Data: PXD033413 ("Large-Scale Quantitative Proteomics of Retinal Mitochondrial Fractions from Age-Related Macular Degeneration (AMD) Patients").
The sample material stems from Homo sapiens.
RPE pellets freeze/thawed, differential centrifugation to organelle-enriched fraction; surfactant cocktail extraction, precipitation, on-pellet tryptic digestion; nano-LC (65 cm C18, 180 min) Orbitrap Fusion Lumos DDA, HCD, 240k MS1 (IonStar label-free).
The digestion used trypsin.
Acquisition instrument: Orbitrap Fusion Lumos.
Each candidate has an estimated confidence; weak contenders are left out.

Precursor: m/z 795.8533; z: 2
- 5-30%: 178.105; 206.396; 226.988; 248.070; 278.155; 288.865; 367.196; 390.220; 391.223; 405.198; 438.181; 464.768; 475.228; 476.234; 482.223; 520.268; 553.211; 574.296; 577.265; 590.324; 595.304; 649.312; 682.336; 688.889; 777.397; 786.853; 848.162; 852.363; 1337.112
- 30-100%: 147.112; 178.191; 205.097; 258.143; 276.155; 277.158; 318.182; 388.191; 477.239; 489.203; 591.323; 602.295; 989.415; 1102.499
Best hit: YSTHLHLADDC[+57.0215]MK, probability 0.99
Modifications: carbamidomethylation on C11
Formula: C67H103N19O22S2
Explained intensity: 33%
Cleavages seen: 7 of 12
Species: Homo sapiens
Observed mass: 1589.692 Da
Matched peaks:
147.112,y1
278.155,y2
438.181,y3
489.203,b4
553.211,y4
574.296,a5
577.265,b10++
602.295,b5
786.853,parent-H2O++
852.363,y7
989.415,y8
1102.499,y9